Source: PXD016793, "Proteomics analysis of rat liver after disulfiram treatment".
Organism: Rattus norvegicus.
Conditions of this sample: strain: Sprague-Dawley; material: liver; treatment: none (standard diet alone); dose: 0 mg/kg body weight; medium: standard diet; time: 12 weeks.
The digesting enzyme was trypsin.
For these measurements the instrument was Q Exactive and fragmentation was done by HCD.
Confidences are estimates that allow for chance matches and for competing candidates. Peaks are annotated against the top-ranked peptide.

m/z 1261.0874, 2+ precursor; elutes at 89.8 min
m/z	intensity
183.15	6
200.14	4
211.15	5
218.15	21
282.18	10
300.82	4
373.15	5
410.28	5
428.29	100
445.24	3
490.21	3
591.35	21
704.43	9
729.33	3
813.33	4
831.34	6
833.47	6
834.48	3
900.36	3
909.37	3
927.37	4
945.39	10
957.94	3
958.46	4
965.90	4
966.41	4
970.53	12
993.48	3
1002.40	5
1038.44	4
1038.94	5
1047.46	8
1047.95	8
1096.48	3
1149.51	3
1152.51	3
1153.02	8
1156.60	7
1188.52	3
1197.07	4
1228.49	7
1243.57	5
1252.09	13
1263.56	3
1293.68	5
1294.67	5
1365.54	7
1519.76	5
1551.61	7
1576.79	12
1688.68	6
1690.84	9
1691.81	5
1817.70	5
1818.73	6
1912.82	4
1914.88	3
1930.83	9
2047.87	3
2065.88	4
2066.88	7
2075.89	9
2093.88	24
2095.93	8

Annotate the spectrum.
218.15 (y2 +AK) | 428.29 (y4 +PI) | 591.35 (y5 +Y) | 704.43 (y6 +L) | 833.47 (y7 +E) | 970.53 (y8 +H) | 1156.60 (y9 +W) | 1293.68 (y10 +H) | 1519.76 (y12 +PE) | 1576.79 (y13 +G) | 1690.84 (y14 +N) | 993.48 (y17^2 +ASH) | 373.15 (b3 +EWG) | 831.34 (b7) | 945.39 (b8 +N) | 1002.40 (b9 +G) | 1228.49 (b11 +PE) | 1365.54 (b12 +H) | 1551.61 (b13 +W) | 1688.68 (b14 +H) | 909.37 (b15^2 +E) | 1930.83 (b16 +L) | 965.90 (b16^2) | 2093.88 (b17 +Y) | 1047.46 (b17^2) | 1152.51 (b19^2 +PI) | 200.14 (y2-H2O) | 410.28 (y4-H2O) | 813.33 (b7-H2O) | 927.37 (b8-H2O) | 900.36 (b15-H2O^2) | 1912.82 (b16-H2O) | 2075.89 (b17-H2O) | 1038.44 (b17-H2O^2) | 1038.94 (b17-NH3^2) | 2065.88 (a17) | 1252.09 (prec-H2O^2) | 183.15 (internal PI-CO) | 211.15 (internal PI) | 282.18 (internal PIA) | 445.24 (internal YPIA) | 2066.88 (a17+i)

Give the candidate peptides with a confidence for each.
EWGYASHNGPEHWHELYPIAK
Estimated probability: 99%

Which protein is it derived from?
Carbonic anhydrase 3 (Ca3, P14141), residues 4 to 24.

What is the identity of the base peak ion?
That peak, m/z 428.29, is y4: the last 4 residues (PIAK), charge 1+.

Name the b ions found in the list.
b3, b7, b8, b9, b11, b12, b13, b14, b15, b16, b17 and b19.